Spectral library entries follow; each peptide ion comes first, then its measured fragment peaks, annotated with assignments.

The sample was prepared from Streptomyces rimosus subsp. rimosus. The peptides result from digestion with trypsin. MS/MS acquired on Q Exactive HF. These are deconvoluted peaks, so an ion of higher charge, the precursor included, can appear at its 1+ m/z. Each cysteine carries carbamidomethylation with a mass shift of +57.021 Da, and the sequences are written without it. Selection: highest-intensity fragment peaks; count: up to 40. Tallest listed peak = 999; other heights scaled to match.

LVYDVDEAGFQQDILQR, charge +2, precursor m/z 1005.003
159.0922 136
175.1195 189 y1
185.1653 348 a2
213.1603 355 b2
244.1661 67
279.0984 169 internal YD
303.1781 113 y2
316.1138 64 internal DEA
328.1874 58
378.1665 185 internal VYD
416.2628 207 y3
430.1719 59
455.2626 144
491.2520 234 b4
493.1945 113 internal YDVD
526.3047 60
529.3474 225 y4
644.3765 137 y5
772.4344 168 y6
883.4640 59 y7-NH3
900.4926 267 y7
976.4757 101
995.5041 74
1047.5522 292 y8
1104.5833 999 y9
1118.5510 127
1175.6201 602 y10
1208.6387 245
1247.5984 92
1286.6523 104 y11-H2O
1304.6641 355 y11
1307.7085 112
1419.6906 756 y12
1433.6738 79
1436.7418 203
1518.7603 216 y13
1535.8197 85
1633.7860 266 y14
1695.7729 64
1796.8523 220 y15
Est. probability: 99%